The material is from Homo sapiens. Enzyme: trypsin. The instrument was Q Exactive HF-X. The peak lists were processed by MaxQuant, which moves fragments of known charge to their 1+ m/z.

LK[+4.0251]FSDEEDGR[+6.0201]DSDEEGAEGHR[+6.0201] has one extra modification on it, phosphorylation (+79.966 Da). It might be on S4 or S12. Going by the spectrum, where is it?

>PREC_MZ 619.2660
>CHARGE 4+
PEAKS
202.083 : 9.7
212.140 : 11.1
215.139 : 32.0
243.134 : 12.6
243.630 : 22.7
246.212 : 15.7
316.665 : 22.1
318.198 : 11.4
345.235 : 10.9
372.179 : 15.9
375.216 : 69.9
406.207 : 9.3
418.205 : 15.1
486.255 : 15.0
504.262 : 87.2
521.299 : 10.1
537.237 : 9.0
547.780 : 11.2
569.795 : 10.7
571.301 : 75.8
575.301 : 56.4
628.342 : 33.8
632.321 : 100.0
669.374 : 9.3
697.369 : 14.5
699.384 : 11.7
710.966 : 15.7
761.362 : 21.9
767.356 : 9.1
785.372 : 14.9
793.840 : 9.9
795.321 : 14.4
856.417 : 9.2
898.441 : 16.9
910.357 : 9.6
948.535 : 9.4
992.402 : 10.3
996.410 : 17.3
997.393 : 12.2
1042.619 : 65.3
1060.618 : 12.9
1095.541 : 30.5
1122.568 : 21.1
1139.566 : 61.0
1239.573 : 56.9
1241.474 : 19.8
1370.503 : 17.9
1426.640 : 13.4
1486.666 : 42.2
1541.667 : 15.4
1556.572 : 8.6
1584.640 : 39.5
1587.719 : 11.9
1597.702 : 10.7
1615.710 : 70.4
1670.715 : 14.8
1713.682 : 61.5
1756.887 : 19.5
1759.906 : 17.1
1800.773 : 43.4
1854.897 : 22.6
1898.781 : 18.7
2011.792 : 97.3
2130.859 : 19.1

Site: S4. Peptide: LK[+4.0251]FS[+79.9663]DEEDGR[+6.0201]DSDEEGAEGHR[+6.0201]. Take y13 at 1426.640, y14 at 1541.667 and y15 at 1670.715: this evidence fits S4 and not S12.

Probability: 0.98
Identified fragments:
| m/z | ion |
|---|---|
| 243.630 | y4-H2O(2+) |
| 246.212 | b2 |
| 316.665 | y6(2+) |
| 318.198 | y2 |
| 372.179 | y7-H2O(2+) |
| 375.216 | y3 |
| 418.205 | b7-H3PO4(2+) |
| 486.255 | y4-H2O |
| 504.262 | y4 |
| 575.301 | y5 |
| 632.321 | y6 |
| 761.362 | y7 |
| 992.402 | y18-H3PO4(2+) |
| 1426.640 | y13 |
| 1486.666 | b13-H3PO4 |
| 1541.667 | y14 |
| 1584.640 | b13 |
| 1615.710 | b14-H3PO4 |
| 1670.715 | y15 |
| 1713.682 | b14 |
| 2130.859 | y19-H3PO4 |